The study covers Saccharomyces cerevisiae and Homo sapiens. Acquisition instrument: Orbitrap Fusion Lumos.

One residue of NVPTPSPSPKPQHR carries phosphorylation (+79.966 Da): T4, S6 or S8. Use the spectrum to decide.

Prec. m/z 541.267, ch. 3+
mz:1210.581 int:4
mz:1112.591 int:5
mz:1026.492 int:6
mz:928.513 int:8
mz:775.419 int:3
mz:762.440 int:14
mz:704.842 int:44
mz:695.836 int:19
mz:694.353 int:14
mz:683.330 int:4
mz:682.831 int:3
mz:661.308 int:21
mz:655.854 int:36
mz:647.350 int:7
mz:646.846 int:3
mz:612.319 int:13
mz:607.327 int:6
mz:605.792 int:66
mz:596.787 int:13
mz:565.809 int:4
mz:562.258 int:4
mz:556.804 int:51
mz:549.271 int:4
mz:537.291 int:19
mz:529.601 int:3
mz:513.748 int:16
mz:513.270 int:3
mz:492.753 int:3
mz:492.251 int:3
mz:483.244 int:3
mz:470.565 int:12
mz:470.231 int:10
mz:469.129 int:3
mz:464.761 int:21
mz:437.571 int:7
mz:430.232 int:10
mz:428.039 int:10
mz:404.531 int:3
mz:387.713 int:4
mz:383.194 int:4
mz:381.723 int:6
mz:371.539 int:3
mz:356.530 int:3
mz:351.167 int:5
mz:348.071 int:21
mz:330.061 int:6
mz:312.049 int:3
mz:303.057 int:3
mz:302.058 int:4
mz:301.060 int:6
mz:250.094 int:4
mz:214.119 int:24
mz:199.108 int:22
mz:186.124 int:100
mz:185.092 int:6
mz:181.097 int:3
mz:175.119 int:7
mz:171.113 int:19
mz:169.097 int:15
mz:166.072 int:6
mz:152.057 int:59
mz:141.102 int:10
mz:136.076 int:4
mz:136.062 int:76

Checked against y8^2 at 513.748 and y8 at 1026.492: S8 fits, no fit for S6. Evidence: y8^2 at 513.748, y10^2 at 605.792 and y8 at 1026.492. Fits S8. Does not fit T4. The modification sits at S8, so the peptide is NVPTPSPS[Phospho]PKPQHR.

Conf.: 99%
Peak identities:
  171.113 internal-PT-CO
  175.119 y1
  181.097 internal-PT-H2O
  185.092 internal-PS
  186.124 a2
  199.108 internal-PT
  214.119 b2
  381.723 y6^2
  383.194 internal-PTPS
  464.761 y8-H3PO4^2
  470.231 y12^3
  470.565 y12^3 isotope
  492.251 b5-NH3
  513.748 y8^2
  537.291 y4
  556.804 y10-H3PO4^2
  596.787 y10-H2O^2
  605.792 y10^2
  607.327 y11-H3PO4^2
  655.854 y12-H3PO4^2
  695.836 y12-H2O^2
  704.842 y12^2
  762.440 y6
  928.513 y8-H3PO4
  1026.492 y8
  1112.591 y10-H3PO4
  1210.581 y10